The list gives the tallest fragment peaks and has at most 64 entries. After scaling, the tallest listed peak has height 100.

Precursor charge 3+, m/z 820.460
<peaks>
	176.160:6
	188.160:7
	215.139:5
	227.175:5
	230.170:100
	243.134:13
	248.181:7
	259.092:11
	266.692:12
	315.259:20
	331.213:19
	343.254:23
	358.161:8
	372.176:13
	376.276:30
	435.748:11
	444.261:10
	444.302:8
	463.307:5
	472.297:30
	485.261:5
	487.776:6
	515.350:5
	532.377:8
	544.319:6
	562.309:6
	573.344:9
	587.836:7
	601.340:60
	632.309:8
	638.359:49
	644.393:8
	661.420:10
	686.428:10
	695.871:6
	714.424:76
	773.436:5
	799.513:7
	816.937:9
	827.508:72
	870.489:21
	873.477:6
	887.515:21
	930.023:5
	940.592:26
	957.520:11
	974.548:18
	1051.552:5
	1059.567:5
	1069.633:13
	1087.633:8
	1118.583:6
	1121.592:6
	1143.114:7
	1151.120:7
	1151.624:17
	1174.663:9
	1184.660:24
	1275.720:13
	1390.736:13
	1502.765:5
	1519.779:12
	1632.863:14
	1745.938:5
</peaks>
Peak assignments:
376.276  y1
532.377  y2
266.692  y2++
661.420  y3
331.213  y3++
887.515  y5
444.261  y5++
974.548  y6
487.776  y6++
1087.633  y7
544.319  y7++
1174.663  y8
587.836  y8++
1275.720  y9
638.359  y9++
1390.736  y10
695.871  y10++
1519.779  y11
1632.863  y12
816.937  y12++
1745.938  y13
873.477  y13++
930.023  y14++
343.254  b1
472.297  b2
601.340  b3
714.424  b4
827.508  b5
940.592  b6
1069.633  b7
1184.660  b8
515.350  y2-NH3
644.393  y3-NH3
773.436  y4-NH3
870.489  y5-NH3
435.748  y5-NH3++
957.520  y6-NH3
1502.765  y11-NH3
315.259  a1
444.302  a2
573.344  a3
686.428  a4
799.513  a5
215.139  internal-EL-CO
227.175  internal-LI
243.134  internal-EL
259.092  internal-EE
358.161  internal-LED
372.176  internal-EEL
485.261  internal-EELI
230.170  tag ion
Proposed peptides: {"(+229.16)-LEELILEDTSLSPEERK(+229.16)": "99%"}
Chemical formula: C102[13C]8H185N23[15N]2O37
Calculated monoisotopic mass: 2458.3572 Da
Cleavages seen: 15 of 16
From protein: N-alpha-acetyltransferase 25, NatB auxiliary subunit (NAA25, Q14CX7)
Residues: 920-936
Taxon: Homo sapiens
Measured neutral mass: 2458.358 Da
Order not fixed by the main ion series: P13-E14

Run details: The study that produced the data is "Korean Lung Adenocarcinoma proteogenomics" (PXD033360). Sample source (organism): Homo sapiens. Conditions of this sample: material: lung tissue; clinical group: never-smoker lung adenocarcinoma without EGFR or ALK alteration; extract: tryptic peptides, high-pH reversed-phase fraction, global proteome; fraction: 3. Digestion protease: trypsin. The spectra come from Q Exactive, and fragmentation was by HCD.